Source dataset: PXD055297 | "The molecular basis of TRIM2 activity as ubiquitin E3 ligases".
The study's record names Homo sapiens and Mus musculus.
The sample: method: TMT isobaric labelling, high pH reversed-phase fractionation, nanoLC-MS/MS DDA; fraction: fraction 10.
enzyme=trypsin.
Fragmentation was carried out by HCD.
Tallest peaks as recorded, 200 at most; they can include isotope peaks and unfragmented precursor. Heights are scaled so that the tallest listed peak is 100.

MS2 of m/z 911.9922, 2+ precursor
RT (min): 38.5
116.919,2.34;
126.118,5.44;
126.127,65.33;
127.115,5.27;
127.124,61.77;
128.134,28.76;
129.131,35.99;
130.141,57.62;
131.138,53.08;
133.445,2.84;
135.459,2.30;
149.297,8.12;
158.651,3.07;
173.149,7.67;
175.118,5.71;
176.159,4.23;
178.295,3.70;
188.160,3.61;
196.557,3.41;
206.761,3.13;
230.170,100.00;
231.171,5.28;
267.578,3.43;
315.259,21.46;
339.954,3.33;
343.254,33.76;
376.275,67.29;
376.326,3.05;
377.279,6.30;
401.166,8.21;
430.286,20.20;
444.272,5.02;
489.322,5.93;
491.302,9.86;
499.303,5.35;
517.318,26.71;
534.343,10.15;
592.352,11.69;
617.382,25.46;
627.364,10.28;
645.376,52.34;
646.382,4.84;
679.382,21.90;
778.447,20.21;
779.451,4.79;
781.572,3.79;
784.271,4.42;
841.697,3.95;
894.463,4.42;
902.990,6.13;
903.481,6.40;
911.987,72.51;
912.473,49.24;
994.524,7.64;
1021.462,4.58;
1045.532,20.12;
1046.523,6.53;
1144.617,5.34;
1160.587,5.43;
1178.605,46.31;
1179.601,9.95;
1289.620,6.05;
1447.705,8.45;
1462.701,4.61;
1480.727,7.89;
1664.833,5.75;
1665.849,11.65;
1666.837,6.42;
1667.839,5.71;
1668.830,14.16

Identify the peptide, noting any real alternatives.
[TMT6plex]-LSSQPSTDVSTDK[TMT6plex] [0.99]

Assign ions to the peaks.
126.118  tag reporter
126.127  tag reporter
127.124  tag reporter
128.134  tag reporter
129.131  tag reporter
130.141  tag reporter
131.138  tag reporter
230.170  tag ion
231.171  tag ion 13C
315.259  a1
343.254  b1
376.275  y1
377.279  y1 13C
401.166  PSTD internal
430.286  b2
489.322  a3
491.302  y2
499.303  b3-H2O
517.318  b3
592.352  y3
617.382  a4
627.364  b4-H2O
645.376  b4
646.382  b4 13C
679.382  y4
778.447  y5
779.451  y5 13C
902.990  precursor-H2O²⁺
911.987  precursor²⁺
994.524  y7
1045.532  b8
1178.605  y9
1179.601  y9 13C
1447.705  b12
1480.727  y12